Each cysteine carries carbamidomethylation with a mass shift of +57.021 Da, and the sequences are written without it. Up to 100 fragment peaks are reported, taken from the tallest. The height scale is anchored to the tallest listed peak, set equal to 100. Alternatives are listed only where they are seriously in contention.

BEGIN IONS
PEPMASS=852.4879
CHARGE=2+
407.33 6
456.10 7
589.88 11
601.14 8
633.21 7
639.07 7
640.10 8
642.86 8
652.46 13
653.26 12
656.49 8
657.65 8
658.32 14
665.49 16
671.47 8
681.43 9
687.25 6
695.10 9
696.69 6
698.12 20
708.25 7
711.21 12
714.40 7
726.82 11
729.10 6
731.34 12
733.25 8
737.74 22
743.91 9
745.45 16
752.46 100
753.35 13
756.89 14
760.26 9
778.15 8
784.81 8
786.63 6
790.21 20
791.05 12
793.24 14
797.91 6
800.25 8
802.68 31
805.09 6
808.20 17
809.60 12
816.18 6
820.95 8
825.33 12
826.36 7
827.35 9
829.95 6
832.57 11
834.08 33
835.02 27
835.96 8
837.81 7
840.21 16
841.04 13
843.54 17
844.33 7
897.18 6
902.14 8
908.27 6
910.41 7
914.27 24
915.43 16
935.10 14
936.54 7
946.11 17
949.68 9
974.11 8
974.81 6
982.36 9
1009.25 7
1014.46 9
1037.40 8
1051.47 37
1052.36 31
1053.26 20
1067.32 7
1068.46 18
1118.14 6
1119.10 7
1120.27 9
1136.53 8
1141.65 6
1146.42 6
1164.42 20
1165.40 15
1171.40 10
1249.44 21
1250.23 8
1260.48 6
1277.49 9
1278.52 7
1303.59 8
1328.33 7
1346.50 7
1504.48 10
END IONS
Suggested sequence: AEPELLHSLILEAIR (very high)
Precursor error: -0.3 ppm
Explained intensity: 28%
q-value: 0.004
From protein: NADP-dependent oxidoreductase domain-containing protein (KP509_06G069100, A0A8T2UPT4)
Protein positions: 24-38
Precursor neutral mass: 1702.961 Da
Order not fixed by the main ion series: A1-E2, P3-E4, L11-R15
Peak labels:
y5 601.14
y6 714.40
y13(2+) 752.46
b7 790.21
b7 M+1 791.05
y7 827.35
precursor-18(2+) 843.54
y8 914.27
y8 M+1 915.43
y9 1051.47
y9 M+1 1052.36
y10-18 1146.42
y10 1164.42
y10 M+1 1165.40
y11-17 1260.48
y11 1277.49
y11 M+1 1278.52

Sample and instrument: The sample was sourced from Ceratopteris richardii. Native protein complexes of fern (Ceratopteris richardii) frond extract were separated by size exclusion chromatography to profile co-fractionating proteins. Runs are consecutive fractions of a single separation, with no treatment comparison. Experimental condition: run type: fraction series; material: frond extract; extract: native extract, size exclusion chromatography. Digested with trypsin. Instrument = Orbitrap Fusion. Fragment masses are of low resolution, good to about 0.5 m/z.